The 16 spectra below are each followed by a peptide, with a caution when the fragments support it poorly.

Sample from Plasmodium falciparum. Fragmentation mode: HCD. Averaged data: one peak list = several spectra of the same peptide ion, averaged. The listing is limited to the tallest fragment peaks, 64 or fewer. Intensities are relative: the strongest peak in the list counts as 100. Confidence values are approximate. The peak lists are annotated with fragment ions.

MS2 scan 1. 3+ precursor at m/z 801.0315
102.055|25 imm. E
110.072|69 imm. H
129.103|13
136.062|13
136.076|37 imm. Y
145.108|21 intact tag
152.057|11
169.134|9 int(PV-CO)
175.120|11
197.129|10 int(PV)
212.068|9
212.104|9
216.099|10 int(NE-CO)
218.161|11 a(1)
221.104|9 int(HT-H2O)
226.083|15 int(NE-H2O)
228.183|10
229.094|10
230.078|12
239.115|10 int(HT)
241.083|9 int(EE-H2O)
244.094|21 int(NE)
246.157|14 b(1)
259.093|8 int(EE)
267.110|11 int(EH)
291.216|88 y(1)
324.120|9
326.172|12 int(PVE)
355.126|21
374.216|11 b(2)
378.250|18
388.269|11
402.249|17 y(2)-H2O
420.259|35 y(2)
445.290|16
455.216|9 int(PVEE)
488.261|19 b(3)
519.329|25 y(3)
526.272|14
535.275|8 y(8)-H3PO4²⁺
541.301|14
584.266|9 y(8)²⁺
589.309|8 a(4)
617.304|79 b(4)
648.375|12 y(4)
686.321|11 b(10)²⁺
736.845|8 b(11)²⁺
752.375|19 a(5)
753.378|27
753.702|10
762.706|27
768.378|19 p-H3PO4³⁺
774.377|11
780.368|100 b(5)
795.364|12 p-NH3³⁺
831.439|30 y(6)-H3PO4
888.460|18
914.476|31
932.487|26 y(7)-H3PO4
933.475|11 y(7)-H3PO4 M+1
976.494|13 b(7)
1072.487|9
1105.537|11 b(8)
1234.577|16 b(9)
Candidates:
1. [iTRAQ4plex]-TQNEYPVEEHTS[Phospho]NEVEK[iTRAQ4plex] [near certain, 98%]
Elemental formula: C93[13C]6H154N25[15N]2O40P
Calculated mass: 2400.0726 Da

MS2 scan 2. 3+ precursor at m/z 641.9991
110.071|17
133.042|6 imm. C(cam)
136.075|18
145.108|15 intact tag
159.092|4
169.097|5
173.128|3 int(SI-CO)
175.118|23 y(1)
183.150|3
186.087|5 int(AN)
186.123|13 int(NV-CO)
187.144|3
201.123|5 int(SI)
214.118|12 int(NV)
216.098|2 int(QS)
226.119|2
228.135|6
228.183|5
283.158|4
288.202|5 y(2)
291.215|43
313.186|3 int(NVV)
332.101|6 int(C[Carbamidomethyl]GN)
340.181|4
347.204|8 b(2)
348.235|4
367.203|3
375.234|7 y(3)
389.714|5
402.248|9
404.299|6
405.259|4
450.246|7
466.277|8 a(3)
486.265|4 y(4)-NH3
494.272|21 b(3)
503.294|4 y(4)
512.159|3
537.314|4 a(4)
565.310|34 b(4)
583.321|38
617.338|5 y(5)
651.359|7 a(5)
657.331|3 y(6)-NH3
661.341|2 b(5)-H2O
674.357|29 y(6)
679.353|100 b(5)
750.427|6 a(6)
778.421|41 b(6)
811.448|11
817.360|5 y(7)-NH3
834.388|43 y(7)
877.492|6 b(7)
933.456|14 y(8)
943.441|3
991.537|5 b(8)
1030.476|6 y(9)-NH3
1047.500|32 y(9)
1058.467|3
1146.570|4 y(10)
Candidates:
1. [iTRAQ4plex]-TTFANVVNVC[Carbamidomethyl]GNQSIR [near certain, 99%]
Elemental formula: C78[13C]3H134N25[15N]O26S
Calculated mass: 1922.9754 Da

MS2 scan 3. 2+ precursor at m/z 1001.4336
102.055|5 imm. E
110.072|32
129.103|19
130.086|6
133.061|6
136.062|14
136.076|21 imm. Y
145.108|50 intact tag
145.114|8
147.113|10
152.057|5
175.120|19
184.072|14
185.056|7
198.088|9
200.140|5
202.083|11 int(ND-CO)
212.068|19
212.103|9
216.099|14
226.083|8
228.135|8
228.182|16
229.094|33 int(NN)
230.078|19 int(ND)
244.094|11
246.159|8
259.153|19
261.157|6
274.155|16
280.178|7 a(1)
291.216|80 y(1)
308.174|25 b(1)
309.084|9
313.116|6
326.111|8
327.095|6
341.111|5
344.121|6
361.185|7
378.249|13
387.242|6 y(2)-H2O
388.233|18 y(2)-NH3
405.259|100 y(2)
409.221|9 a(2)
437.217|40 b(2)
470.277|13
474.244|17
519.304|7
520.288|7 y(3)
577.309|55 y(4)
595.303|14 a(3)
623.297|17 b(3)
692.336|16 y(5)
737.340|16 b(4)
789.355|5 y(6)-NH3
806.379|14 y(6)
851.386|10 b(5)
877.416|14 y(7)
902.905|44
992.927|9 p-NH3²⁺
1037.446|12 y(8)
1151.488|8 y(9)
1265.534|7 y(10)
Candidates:
1. [iTRAQ4plex]-YEWNNNC[Carbamidomethyl]ANDGDNK[iTRAQ4plex] [near certain, 99%]
Elemental formula: C77[13C]6H120N24[15N]2O30S
Calculated mass: 2000.8526 Da

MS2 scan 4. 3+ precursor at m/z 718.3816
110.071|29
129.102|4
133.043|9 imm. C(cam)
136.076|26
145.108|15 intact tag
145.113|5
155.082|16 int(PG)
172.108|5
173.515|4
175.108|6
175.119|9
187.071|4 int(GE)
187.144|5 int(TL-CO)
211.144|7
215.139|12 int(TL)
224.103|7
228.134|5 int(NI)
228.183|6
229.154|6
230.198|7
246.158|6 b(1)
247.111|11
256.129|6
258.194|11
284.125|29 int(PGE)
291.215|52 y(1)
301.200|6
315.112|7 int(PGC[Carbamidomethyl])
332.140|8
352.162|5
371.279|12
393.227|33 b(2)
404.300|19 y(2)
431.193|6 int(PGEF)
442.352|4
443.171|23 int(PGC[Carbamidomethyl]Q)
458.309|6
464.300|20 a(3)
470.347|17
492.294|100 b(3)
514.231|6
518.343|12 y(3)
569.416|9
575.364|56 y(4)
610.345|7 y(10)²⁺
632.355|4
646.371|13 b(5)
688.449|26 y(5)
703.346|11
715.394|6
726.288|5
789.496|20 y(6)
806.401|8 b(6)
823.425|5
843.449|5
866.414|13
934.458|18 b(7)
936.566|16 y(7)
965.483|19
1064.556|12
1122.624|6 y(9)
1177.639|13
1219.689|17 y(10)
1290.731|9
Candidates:
1. [iTRAQ4plex]-TFVPGC[Carbamidomethyl]QPGEFTLGNIK[iTRAQ4plex] [near certain, 99%]
Elemental formula: C92[13C]6H153N23[15N]2O27S
Calculated mass: 2152.1230 Da

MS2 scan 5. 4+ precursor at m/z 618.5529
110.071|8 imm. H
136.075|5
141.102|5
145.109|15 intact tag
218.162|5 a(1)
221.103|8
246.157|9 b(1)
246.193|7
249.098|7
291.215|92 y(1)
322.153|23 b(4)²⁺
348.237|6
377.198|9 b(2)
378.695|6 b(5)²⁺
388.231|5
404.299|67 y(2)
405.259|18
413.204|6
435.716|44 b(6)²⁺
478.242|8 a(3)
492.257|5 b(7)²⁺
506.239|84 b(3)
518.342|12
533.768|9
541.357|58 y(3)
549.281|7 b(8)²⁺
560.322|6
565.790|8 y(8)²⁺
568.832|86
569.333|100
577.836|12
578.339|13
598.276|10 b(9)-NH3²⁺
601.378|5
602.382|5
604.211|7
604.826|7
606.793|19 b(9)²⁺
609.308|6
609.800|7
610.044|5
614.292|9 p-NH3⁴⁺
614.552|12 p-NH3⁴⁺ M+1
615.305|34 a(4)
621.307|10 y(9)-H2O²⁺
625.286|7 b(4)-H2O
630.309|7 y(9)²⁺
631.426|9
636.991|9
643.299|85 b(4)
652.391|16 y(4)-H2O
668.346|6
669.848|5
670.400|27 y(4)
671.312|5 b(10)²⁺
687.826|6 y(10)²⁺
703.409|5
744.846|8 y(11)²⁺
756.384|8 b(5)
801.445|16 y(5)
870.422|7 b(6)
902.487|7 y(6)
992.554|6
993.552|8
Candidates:
1. [iTRAQ4plex]-TMEHININDENNTMEHIK[iTRAQ4plex] [near certain, 99%]
Elemental formula: C97[13C]6H167N29[15N]2O35S2
Calculated mass: 2470.1824 Da

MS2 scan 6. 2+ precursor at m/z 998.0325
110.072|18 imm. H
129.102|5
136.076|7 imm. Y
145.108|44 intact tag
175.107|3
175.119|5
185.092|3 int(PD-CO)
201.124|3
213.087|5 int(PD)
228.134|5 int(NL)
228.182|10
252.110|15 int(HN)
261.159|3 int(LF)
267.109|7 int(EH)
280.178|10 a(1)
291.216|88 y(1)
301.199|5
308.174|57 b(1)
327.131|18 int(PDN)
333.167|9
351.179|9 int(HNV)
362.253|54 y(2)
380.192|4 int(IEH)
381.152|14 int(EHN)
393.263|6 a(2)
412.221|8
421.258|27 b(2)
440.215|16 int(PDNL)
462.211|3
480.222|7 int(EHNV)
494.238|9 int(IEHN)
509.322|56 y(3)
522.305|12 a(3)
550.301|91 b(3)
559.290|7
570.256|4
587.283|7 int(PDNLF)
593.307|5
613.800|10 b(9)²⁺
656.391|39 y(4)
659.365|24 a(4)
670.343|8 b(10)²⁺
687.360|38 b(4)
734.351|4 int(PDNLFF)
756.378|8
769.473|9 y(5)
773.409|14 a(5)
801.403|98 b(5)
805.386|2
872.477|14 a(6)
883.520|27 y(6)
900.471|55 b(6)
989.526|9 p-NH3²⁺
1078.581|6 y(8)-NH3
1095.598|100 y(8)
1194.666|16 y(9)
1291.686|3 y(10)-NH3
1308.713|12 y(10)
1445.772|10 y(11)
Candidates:
1. [iTRAQ4plex]-YIEHNVPDNLFFAK[iTRAQ4plex] [near certain, 99%]
Elemental formula: C89[13C]6H139N21[15N]2O24
Calculated mass: 1994.0505 Da

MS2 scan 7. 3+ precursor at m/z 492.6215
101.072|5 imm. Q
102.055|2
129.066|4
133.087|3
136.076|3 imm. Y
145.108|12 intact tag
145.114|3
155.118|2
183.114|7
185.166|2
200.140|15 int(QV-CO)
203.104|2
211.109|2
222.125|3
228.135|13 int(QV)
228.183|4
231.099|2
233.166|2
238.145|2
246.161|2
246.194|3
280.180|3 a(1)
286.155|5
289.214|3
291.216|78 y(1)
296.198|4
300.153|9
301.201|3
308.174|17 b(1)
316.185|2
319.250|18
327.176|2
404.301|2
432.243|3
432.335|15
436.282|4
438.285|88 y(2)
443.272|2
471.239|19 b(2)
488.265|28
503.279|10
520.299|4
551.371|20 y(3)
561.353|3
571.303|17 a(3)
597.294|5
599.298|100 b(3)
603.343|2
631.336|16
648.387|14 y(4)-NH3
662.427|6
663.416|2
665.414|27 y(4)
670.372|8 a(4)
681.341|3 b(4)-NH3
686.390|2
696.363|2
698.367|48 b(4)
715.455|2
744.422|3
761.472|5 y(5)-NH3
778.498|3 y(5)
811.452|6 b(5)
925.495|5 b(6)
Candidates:
1. [iTRAQ4plex]-YYQVLNLFK[iTRAQ4plex] [near certain, 99%]
Elemental formula: C67[13C]6H110N14[15N]2O16
Calculated mass: 1474.8428 Da

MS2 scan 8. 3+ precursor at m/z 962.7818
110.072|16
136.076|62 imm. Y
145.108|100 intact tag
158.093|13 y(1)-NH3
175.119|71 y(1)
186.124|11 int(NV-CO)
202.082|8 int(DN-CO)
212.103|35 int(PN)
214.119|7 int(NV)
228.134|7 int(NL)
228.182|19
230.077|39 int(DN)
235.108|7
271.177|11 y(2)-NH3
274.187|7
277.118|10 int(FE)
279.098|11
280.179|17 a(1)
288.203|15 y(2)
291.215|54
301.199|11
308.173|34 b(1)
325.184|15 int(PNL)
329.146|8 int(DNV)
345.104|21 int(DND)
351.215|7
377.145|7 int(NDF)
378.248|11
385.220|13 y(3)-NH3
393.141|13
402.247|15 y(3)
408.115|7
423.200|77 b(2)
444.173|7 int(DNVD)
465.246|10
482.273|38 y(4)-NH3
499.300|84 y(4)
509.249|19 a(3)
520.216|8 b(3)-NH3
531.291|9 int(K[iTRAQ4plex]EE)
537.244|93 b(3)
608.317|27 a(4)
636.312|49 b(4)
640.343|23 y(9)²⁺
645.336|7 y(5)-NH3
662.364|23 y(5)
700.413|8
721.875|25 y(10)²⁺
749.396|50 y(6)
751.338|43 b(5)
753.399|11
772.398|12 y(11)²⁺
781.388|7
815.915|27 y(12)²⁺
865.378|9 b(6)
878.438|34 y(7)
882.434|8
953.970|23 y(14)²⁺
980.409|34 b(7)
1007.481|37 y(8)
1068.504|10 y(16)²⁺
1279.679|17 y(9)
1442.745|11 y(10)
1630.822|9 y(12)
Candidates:
1. [iTRAQ4plex]-YDNVDNDFESTYK[iTRAQ4plex]EESYPNLR [near certain, 99%]
Elemental formula: C121[13C]6H184N30[15N]2O45
Calculated mass: 2885.3235 Da

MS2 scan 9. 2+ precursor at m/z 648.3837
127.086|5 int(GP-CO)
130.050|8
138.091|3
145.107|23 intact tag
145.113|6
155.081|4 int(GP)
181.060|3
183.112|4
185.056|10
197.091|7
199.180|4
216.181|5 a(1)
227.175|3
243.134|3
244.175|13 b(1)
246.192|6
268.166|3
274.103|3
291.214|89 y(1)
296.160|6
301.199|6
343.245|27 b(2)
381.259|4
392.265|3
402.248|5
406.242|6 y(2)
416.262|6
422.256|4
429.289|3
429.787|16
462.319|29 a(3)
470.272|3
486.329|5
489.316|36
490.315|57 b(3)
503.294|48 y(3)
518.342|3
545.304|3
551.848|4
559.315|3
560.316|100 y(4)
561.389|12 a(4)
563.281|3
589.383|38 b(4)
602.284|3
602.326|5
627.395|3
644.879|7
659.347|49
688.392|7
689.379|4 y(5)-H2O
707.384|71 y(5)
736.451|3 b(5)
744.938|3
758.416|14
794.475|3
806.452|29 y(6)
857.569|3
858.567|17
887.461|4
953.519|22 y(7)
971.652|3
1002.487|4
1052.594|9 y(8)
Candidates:
1. [iTRAQ4plex]-VVFVFGPDK[iTRAQ4plex] [near certain, 99%]
Elemental formula: C58[13C]6H98N12[15N]2O14
Calculated mass: 1294.7529 Da

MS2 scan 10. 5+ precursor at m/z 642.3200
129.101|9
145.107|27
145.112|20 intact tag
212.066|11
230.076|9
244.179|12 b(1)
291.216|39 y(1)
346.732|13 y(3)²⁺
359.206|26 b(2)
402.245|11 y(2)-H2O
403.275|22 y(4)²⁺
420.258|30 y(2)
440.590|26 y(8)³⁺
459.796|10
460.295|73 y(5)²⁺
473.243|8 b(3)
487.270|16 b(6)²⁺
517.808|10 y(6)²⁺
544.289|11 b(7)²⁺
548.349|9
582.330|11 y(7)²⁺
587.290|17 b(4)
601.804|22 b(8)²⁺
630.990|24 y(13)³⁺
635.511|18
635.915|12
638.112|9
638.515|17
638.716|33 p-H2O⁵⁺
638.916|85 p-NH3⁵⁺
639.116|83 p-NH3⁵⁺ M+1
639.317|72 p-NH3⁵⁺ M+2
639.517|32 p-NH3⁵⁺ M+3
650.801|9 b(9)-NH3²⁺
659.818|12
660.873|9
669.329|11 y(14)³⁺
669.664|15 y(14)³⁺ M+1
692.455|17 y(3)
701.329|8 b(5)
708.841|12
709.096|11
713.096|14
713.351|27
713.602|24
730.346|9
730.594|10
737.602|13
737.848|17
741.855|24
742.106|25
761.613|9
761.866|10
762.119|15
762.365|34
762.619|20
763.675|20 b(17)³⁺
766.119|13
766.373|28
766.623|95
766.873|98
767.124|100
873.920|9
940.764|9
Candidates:
1. [iTRAQ4plex]-VDNNNK[iTRAQ4plex]NDDNNNNDREDNIK[iTRAQ4plex]EK[iTRAQ4plex] [near certain, 99%]
Elemental formula: C117[13C]12H211N41[15N]4O50
Calculated mass: 3206.5635 Da

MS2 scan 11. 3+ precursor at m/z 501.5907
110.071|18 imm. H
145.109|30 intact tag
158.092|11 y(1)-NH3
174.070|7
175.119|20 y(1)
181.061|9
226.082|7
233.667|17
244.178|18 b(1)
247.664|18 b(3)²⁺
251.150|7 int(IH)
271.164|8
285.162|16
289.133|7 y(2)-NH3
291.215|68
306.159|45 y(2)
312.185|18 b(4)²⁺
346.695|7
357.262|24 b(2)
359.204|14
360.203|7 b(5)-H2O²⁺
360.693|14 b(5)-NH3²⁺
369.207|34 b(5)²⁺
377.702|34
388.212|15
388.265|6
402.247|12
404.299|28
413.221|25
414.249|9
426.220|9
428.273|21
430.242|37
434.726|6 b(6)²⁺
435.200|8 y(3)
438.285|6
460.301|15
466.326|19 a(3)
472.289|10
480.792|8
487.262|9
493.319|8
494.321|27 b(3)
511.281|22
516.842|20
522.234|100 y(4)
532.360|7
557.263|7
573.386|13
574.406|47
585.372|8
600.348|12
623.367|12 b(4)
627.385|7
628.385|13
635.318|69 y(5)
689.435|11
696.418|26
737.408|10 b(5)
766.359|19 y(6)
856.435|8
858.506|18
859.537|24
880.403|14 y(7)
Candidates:
1. [iTRAQ4plex]-VIHENMLSEMR [near certain, 99%]
Elemental formula: C60[13C]3H107N18[15N]O19S2
Calculated mass: 1501.7503 Da

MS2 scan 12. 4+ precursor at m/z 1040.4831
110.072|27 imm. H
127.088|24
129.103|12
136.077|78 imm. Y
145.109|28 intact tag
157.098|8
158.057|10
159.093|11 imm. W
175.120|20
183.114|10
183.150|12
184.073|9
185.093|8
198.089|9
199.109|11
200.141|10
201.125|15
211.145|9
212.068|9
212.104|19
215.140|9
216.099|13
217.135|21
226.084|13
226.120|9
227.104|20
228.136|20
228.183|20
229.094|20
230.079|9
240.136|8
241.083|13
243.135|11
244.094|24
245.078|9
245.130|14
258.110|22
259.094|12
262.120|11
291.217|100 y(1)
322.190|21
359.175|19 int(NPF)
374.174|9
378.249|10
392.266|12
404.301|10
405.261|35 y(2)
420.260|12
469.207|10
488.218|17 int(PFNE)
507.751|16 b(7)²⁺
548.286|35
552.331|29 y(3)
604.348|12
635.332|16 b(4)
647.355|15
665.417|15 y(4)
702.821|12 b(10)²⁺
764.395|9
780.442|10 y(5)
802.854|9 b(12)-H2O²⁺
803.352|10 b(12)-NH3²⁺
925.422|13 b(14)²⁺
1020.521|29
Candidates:
1. [iTRAQ4plex]-YNNVQHNWM[Oxidation]GMSLNPFNEYINNNYNFDIFNK[iTRAQ4plex] [toss-up, 45%]
2. [iTRAQ4plex]-YNNVQHNW[Oxidation]MGMSLNPFNEYINNNYNFDIFNK[iTRAQ4plex] [long shot, 35%]
3. [iTRAQ4plex]-YNNVQHNWMGM[Oxidation]SLNPFNEYINNNYNFDIFNK[iTRAQ4plex] [long shot, 10%]
The site of the modification is ambiguous.

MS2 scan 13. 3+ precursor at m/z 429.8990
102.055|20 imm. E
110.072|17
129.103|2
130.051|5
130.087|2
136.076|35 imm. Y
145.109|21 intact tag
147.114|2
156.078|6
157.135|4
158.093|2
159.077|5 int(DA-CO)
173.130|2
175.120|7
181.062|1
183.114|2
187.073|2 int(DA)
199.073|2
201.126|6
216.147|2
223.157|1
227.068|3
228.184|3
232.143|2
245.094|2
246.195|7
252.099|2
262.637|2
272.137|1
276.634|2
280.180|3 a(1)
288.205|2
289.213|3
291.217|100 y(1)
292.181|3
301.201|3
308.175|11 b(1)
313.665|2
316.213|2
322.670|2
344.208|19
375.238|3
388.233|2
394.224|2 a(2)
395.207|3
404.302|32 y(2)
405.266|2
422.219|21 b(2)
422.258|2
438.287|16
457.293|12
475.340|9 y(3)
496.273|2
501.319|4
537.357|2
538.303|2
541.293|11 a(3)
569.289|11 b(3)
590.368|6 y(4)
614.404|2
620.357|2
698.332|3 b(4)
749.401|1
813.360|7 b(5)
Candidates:
1. [iTRAQ4plex]-YNFEDALK[iTRAQ4plex] [near certain, 99%]
Elemental formula: C54[13C]6H90N12[15N]2O17
Calculated mass: 1286.6750 Da

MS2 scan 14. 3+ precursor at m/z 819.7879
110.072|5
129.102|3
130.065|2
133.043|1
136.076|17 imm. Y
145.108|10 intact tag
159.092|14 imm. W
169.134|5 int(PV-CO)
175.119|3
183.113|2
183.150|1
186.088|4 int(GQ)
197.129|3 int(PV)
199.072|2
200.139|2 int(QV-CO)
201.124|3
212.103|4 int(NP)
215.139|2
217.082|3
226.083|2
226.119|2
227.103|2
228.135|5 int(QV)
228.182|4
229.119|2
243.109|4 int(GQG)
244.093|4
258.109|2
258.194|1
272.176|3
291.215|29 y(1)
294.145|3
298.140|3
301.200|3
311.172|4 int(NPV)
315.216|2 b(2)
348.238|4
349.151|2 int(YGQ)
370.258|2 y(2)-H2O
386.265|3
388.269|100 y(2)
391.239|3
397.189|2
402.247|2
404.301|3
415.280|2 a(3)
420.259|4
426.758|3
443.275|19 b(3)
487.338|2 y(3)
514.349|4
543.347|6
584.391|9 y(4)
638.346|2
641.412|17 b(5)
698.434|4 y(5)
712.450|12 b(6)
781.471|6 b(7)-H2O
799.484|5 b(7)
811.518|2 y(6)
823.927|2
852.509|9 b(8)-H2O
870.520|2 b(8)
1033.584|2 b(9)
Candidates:
1. [iTRAQ4plex]-VAQVVASAYGQGGQWLNPVPK[iTRAQ4plex] [near certain, 99%]
Elemental formula: C107[13C]6H177N29[15N]2O30
Calculated mass: 2456.3420 Da

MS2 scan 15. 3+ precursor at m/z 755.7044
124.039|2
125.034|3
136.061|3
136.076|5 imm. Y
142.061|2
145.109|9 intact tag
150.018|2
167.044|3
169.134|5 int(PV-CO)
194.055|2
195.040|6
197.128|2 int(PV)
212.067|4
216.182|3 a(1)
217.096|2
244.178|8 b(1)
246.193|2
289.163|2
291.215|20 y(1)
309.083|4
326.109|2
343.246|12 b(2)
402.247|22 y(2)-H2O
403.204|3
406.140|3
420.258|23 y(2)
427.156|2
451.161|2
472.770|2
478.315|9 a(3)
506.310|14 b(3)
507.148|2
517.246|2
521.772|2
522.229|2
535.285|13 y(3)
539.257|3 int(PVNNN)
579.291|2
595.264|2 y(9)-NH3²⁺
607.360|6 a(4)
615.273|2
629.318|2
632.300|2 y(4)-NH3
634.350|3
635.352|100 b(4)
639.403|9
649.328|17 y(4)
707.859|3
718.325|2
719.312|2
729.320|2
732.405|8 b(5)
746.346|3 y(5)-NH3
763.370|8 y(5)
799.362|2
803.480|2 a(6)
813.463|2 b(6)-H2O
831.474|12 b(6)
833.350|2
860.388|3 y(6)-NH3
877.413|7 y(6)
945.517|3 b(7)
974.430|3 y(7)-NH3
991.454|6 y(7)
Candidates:
1. [iTRAQ4plex]-VVYEPVNNNTNNNNDEK[iTRAQ4plex] [near certain, 99%]
Elemental formula: C89[13C]6H149N27[15N]2O35
Calculated mass: 2264.0913 Da

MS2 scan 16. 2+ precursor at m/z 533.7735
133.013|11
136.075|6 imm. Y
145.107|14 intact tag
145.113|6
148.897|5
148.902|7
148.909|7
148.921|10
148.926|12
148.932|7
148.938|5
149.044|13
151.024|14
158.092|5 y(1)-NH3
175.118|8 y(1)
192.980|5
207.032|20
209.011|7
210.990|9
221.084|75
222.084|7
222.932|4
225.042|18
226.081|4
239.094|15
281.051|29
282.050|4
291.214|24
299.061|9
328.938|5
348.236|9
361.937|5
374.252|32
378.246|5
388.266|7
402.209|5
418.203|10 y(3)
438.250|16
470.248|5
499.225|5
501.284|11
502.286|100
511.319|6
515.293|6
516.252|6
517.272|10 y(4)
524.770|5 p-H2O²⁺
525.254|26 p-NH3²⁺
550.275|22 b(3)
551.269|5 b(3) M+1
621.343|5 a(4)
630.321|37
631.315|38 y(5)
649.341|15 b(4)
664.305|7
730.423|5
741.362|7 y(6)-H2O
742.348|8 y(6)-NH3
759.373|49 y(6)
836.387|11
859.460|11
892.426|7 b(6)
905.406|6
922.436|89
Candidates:
1. [iTRAQ4plex]-YQNVNER [near certain, 99%]
Elemental formula: C42[13C]3H71N14[15N]O15
Calculated mass: 1065.5325 Da